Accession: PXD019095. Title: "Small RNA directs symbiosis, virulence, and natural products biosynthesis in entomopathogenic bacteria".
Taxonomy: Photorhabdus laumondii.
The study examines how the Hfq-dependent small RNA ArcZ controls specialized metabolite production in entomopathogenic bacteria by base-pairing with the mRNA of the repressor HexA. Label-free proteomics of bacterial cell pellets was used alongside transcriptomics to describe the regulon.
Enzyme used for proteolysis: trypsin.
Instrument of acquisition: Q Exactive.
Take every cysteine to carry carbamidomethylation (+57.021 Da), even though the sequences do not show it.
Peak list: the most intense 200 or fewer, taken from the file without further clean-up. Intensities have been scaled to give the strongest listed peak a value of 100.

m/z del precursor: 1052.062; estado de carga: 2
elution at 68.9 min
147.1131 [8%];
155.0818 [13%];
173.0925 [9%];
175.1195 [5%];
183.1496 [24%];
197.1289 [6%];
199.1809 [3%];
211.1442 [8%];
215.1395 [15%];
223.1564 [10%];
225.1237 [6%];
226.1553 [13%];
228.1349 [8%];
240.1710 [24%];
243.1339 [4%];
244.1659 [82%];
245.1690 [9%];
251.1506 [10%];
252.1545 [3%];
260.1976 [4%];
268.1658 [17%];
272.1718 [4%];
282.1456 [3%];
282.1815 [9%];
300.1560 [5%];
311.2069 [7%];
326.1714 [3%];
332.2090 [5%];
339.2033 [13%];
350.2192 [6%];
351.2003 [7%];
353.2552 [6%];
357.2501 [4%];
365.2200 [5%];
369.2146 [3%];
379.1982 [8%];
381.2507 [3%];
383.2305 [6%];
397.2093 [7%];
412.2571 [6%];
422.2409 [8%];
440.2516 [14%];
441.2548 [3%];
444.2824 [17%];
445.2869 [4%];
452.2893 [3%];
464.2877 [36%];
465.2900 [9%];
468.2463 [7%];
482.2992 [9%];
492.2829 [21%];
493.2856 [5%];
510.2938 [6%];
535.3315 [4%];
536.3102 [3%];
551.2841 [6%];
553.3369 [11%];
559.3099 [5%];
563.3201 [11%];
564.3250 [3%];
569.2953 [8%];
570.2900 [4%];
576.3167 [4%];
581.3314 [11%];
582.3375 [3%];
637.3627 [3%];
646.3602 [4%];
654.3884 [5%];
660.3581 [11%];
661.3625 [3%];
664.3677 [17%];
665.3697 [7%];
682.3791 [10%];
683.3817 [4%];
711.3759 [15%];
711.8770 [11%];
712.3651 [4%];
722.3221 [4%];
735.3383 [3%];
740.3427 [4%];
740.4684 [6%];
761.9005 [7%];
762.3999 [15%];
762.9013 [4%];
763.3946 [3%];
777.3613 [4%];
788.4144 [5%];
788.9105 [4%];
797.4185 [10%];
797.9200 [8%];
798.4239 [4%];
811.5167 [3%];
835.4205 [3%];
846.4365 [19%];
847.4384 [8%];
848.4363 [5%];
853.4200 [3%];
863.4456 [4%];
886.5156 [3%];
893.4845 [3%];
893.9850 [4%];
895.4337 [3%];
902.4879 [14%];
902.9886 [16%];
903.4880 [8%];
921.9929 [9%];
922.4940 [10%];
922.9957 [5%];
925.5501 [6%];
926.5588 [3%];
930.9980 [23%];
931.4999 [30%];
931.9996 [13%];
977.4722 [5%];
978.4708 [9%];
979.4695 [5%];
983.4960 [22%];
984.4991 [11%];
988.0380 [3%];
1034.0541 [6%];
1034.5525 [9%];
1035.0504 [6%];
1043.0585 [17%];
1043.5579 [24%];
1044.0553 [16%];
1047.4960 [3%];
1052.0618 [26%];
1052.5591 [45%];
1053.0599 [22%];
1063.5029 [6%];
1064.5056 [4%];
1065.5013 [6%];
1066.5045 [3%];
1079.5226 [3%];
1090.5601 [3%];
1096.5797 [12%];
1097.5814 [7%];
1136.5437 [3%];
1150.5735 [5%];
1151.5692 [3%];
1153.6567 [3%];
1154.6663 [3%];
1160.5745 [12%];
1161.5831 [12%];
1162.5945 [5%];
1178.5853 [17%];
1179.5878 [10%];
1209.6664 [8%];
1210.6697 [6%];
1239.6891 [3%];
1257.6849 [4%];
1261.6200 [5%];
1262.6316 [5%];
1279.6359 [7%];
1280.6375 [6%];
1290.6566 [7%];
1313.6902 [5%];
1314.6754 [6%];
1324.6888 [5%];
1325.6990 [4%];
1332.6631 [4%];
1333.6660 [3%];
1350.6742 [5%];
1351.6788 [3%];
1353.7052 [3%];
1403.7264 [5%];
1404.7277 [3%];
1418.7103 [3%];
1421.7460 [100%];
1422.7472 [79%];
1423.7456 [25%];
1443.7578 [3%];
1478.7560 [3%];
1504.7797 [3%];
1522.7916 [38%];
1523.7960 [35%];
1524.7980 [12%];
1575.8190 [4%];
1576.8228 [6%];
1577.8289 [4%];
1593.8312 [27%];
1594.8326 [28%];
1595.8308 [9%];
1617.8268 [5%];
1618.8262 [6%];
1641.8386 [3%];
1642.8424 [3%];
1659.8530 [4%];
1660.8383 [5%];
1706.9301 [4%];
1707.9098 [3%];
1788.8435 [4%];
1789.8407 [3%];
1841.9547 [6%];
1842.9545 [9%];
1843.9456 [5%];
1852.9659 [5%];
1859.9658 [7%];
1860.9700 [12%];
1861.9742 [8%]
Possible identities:
  EIGPIATPDILHWTDSLPK (confidence 0.99)
Modified residues: none
Share of listed intensity explained: 73%
Bond coverage: 17 of 18
Order taken from the database: E1-I2
Fragment annotation:
1421.7460,y12
244.1659,y2
1422.7472,y12 isotope
1052.5591,precursor++ isotope
1522.7916,y13
1523.7960,y13 isotope
931.4999,y17++ isotope
1594.8326,y14 isotope
1593.8312,y14
1052.0618,precursor++
1423.7456,y12 2nd isotope
1043.5579,precursor-NH3++
183.1496,internal PI-CO
930.9980,y17++
983.4960,y8
1053.0599,precursor++ 2nd isotope
492.2829,b5-H2O
846.4365,y7
664.3677,b7-H2O
444.2824,y4
268.1658,internal IGP
1043.0585,precursor-H2O++
902.9886,y16++ isotope
1044.0553,precursor-NH3++ isotope
711.3759,y12++
762.3999,internal PDILHW
215.1395,a2
902.4879,y16++
339.2033,internal GPIA
155.0818,internal GP
931.9996,y17++ 2nd isotope
226.1553,y2-H2O
1860.9700,b17 isotope
1524.7980,y13 2nd isotope
1096.5797,y9
563.3201,b6-H2O
581.3314,b6
984.4991,y8 isotope
660.3581,y6
553.3369,a6
711.8770,y12++ isotope
223.1564,internal LH-CO
682.3791,b7
251.1506,internal LH
922.4940,y17-H2O++ isotope
797.4185,y14++
282.1815,internal PIA
173.0925,internal AT
1595.8308,y14 2nd isotope
245.1690,y2 isotope
921.9929,y17-H2O++
1842.9545,b17-H2O isotope
482.2992,a5
1209.6664,y10
847.4384,y7 isotope
1861.9742,b17 2nd isotope
379.1982,b4-H2O
211.1442,internal PI
147.1131,y1
797.9200,y14++ isotope
903.4880,y16++ 2nd isotope
1097.5814,y9 isotope
1859.9658,b17
397.2093,b4
665.3697,b7-H2O isotope
761.9005,y13++
383.2305,internal PIAT
1576.8228,y14-H2O isotope
510.2938,b5
225.1237,b2-H2O
1210.6697,y10 isotope
1841.9547,b17-H2O
493.2856,b5-H2O isotope
654.3884,a7
788.4144,y14-H2O++
922.9957,y17-H2O++ 2nd isotope
1403.7264,y12-H2O
1660.8383,b15 isotope
300.1560,b3
848.4363,y7 2nd isotope
1324.6888,y11
1843.9456,b17-H2O 2nd isotope
559.3099,y5
357.2501,y3
893.9850,y16-H2O++ isotope
1575.8190,y14-H2O
1325.6990,y11 isotope
683.3817,b7 isotope
243.1339,b2
576.3167,internal PDILH
1577.8289,y14-H2O 2nd isotope
1659.8530,b15
788.9105,y14-H2O++ isotope
1257.6849,b12
798.4239,y14++ 2nd isotope
445.2869,y4 isotope
1504.7797,y13-H2O
1404.7277,y12-H2O isotope
661.3625,y6 isotope
564.3250,b6-H2O isotope
582.3375,b6 isotope
1641.8386,b15-H2O
381.2507,internal IGPI
893.4845,y16-H2O++
282.1456,b3-H2O
369.2146,a4
1642.8424,b15-H2O isotope
326.1714,internal PDI
252.1545,internal LH isotope
763.3946,internal PDILHW isotope
1443.7578,b13